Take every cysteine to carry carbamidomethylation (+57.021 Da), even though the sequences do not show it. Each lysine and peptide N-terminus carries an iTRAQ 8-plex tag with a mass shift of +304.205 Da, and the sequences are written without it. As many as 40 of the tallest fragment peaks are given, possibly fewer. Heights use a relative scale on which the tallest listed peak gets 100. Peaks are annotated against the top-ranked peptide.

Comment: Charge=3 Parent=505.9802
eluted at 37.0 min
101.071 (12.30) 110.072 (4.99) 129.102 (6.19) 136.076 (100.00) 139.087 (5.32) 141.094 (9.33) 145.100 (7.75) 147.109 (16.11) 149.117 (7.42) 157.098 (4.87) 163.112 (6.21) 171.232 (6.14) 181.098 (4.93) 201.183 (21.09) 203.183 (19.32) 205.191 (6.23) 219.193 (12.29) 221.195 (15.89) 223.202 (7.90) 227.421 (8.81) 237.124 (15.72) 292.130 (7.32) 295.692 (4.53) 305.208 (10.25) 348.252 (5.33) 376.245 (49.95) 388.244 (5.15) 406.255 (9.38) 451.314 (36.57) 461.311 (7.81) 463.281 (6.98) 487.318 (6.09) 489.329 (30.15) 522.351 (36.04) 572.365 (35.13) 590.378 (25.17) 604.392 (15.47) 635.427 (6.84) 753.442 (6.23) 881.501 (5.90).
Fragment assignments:
451.31 → y1
522.35 → y2
635.43 → y3
376.25 → b1
489.33 → b2
590.38 → b3
753.44 → b4
881.50 → b5
572.37 → b3-H2O
348.25 → a1
101.07 → imm(Q)
136.08 → imm(Y)
305.21 → intact tag
Assignment: AITYQIAK
Estimated probability: 99%
Could also be: none close
Calculated monoisotopic mass: 1514.9282 Da; Mass error: -6.2 ppm; Order not fixed by the main ion series: none

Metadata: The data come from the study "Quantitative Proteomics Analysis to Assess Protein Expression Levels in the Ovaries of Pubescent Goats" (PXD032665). The sample is from Capra hircus. The study compares ovarian protein abundance between prepubertal and pubertal goats of an indigenous breed to find proteins linked to puberty onset. Left ovaries from three prepubertal and three pubertal goats were labelled with iTRAQ, pooled and analysed together by LC-MS/MS. The sample: strain: Anhui white goat; material: ovary; itraq mix: prepubertal and pubertal ovaries. Protease for the digest: trypsin. The data come from Q Exactive HF.